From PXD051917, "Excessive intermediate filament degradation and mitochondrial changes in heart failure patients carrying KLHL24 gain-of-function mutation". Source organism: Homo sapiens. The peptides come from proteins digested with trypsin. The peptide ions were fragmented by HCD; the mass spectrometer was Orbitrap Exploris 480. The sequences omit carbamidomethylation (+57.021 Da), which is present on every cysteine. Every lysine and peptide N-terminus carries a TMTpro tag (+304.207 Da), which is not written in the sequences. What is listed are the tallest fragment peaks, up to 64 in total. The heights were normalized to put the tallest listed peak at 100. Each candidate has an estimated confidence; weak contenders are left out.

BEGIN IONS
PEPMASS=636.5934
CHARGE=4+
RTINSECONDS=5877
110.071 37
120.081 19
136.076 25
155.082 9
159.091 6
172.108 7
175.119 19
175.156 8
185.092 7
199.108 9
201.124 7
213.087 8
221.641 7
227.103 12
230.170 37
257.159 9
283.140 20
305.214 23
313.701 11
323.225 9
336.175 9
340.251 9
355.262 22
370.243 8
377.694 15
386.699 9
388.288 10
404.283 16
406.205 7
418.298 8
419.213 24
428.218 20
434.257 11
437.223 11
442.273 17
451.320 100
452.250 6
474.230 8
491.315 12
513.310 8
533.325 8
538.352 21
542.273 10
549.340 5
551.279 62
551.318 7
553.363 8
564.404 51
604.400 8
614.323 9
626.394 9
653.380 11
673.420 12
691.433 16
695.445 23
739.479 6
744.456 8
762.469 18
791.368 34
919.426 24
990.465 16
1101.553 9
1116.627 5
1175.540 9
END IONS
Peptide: VSLSAPMTTNGLPESTDSK 0.90
Modified residues: only the fixed ones; Chemical formula: C96[13C]14H185N23[15N]4O38S; Calculated mass: 2542.3446 Da; Error: -0.0 ppm; Share of listed intensity explained: 24%; Bonds covered: 8 of 18; From protein: Serine/threonine-protein phosphatase 4 regulatory subunit 2 (PPP4R2, Q9NY27); Order not fixed by the main ion series: P6-T16
Fragment matches: 305.214: tag ion; 404.283: b1; 451.320: y1; 491.315: b2; 538.352: y2; 604.400: b3; 653.380: y3; 673.420: b4-H2O; 691.433: b4; 744.456: b5-H2O; 762.469: b5